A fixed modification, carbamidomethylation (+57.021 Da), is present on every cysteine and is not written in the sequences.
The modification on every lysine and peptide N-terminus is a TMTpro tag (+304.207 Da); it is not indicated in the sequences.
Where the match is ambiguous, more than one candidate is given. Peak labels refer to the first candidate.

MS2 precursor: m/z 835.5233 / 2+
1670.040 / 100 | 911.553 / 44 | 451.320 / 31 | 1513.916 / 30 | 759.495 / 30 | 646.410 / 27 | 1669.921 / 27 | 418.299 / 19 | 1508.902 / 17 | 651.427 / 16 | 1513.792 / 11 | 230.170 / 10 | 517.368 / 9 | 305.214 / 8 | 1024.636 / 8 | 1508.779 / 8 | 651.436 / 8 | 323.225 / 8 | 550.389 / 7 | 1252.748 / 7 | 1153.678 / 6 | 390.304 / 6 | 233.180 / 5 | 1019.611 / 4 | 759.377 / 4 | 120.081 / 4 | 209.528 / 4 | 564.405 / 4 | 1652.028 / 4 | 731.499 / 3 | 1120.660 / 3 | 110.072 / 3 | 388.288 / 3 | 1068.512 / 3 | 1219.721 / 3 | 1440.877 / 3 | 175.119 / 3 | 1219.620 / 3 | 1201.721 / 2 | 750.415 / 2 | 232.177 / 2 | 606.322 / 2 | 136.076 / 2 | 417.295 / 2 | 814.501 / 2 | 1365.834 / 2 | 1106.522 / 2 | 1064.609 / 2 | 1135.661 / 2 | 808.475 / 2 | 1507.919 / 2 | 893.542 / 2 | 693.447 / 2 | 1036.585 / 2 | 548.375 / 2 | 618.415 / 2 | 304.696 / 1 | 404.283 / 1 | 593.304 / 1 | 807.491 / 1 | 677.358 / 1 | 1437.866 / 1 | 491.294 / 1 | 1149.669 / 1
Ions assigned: y1 +K (451.320), y2 +V (550.389), y3 +T (651.436), y4 +Y (814.501), y5 +P (911.553), y6 +L (1024.636), y7 +E (1153.678), y8 +V (1252.748), b1 +L (418.299), b2 +V (517.368), b3 +E (646.410), b4 +L (759.495), b6 +PY (1019.611), b7 +T (1120.660), b8 +V (1219.721), y5-H2O (893.542), y7-H2O (1135.661), b8-H2O (1201.721), a1 (390.304), a3 (618.415), a4 (731.499), parent (1670.040), Imm-Y (136.076), cleaved tag (305.214)
Proposed sequence: LVELPYTVK, 99%
Calculated mass: 1669.0311 Da
Mass error: +0.5 ppm
Explained intensity: 62%
Cleavages seen: 8 of 8
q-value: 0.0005
From protein: tRNA N6-adenosine threonylcarbamoyltransferase (OSGEP, Q9NPF4)
Protein positions: 190-198
Observed mass: 1669.032 Da
Residues the ladder does not order: none

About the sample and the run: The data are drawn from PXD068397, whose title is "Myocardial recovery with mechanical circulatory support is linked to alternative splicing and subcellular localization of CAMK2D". Biological source: Homo sapiens. The peptides result from digestion with trypsin. The instrument was Q Exactive HF-X. Where isotope peaks gave a fragment's charge, it was converted to its singly charged m/z.